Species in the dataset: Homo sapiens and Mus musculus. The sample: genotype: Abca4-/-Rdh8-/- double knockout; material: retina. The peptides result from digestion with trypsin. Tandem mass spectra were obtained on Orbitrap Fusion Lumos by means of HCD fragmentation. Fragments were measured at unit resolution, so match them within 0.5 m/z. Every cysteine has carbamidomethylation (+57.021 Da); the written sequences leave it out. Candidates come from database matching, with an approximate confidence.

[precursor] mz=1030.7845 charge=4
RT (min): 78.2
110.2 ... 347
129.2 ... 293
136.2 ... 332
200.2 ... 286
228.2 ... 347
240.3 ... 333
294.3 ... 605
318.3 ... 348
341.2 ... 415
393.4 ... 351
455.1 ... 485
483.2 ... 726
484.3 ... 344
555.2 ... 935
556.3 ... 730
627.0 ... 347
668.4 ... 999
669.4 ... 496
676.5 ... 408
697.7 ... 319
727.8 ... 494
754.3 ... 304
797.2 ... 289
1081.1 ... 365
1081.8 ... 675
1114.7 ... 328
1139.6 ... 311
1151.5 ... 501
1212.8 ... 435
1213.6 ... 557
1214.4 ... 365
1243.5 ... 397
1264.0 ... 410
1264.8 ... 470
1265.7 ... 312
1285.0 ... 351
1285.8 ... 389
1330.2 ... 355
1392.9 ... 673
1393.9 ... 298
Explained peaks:
ion	m/z
y2	294.3
y3	393.4
y4	556.3
y5	669.4
y13^2	797.2
b4	483.2
b24^2	1264.0
b30^3	1081.1
y1-18	129.2
a3	318.3
imm(H)	110.2
imm(Y)	136.2
Peptide candidates:
1) VMDHPGNYVEPTIVTGLAHDAPIVHQETFAPILYVFK via the M+1 peak [strong]
Calculated monoisotopic mass: 4118.0976 Da
Backbone bonds with an ion: 7 of 36
Order not fixed by the main ion series: V1-H4, P5-V24, H25-A30, P31-I32, F36-K37